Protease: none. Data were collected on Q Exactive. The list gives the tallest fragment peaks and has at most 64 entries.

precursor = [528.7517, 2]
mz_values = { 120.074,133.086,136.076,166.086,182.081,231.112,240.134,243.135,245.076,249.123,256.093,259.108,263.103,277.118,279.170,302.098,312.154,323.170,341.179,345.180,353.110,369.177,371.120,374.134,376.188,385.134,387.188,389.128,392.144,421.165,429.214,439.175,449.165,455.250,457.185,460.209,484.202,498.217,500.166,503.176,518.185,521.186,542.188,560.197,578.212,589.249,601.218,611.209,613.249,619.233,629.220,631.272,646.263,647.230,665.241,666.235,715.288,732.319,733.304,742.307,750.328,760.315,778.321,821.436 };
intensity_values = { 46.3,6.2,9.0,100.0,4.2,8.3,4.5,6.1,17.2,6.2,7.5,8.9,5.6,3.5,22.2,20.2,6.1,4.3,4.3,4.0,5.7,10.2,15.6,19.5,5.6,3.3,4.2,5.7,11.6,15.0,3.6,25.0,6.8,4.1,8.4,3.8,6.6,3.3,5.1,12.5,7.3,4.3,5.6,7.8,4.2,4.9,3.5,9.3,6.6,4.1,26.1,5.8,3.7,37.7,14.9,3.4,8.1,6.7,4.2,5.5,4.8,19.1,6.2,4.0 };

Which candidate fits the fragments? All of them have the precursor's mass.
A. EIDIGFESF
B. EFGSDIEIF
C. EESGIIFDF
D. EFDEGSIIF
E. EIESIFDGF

EFDEGSIIF, labeled D. Matched b and y ions: 2 for A, 5 for B, 1 for C, 8 for D and 2 for E.

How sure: 0.99
Peaks accounted for: {"y1": 166.086, "internal-DE": 245.076, "a2": 249.123, "b2-H2O": 259.108, "internal-FD": 263.103, "b2": 277.118, "y2": 279.170, "internal-DEG": 302.098, "b3-H2O": 374.134, "internal-EGSI": 387.188, "internal-DEGS": 389.128, "b3": 392.144, "internal-FDEG": 449.165, "b4-H2O": 503.176, "b4": 521.186, "b5-H2O": 560.197, "b5": 578.212, "b6-H2O": 647.230, "b6": 665.241, "a7": 750.328, "b7-H2O": 760.315, "b7": 778.321}